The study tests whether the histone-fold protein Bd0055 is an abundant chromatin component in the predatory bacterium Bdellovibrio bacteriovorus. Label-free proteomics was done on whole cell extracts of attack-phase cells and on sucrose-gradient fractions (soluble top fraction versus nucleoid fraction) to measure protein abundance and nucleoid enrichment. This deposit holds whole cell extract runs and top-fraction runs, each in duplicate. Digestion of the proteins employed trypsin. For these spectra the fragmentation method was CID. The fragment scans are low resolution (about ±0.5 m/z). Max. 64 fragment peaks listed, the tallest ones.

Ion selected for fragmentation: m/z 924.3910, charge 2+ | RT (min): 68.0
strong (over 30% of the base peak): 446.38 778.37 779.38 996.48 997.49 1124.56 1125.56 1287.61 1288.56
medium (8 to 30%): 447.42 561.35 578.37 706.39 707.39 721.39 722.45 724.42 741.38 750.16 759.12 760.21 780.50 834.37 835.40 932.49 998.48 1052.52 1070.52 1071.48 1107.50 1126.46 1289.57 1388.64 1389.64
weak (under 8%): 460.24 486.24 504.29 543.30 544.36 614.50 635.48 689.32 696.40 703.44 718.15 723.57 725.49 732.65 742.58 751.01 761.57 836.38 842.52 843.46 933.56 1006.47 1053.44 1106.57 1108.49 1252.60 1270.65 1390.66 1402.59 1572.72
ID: MAEQTYQAM(ox)GC(cam)DGLTR
Match confidence: 99%
PTMs: oxidation on M9 and carbamidomethylation on C11
Mass error: +1.4 ppm
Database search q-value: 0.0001
Source protein: D-alanine--D-alanine ligase (ddl, Q6MQ94)
Protein positions: 284-299
Neutral mass: 1846.767 Da
Labelled peaks: 996.48 y9, 778.37 y7, 1124.56 y10, 1287.61 y11, 997.49 y9 isotope, 1125.56 y10 isotope, 779.38 y7 isotope, 446.38 y4, 1288.56 y11 isotope, 1388.64 y12, 1070.52 b9, 1389.64 y12 isotope, 561.35 b5 or y5, 724.42 b6, 706.39 b6-H2O, 834.37 b7-H2O, 759.12 y13++, 1107.50 y10-NH3, 721.39 y6, 1071.48 b9 isotope, 1052.52 b9-H2O, 447.42 y4 isotope, 1108.49 y10-NH3 isotope, 460.24 b4, 725.49 b6 isotope, 1402.59 b12, 1572.72 b14, 543.30 b5-H2O, 1106.57 y10-H2O, 703.44 y6-H2O, 696.40 a6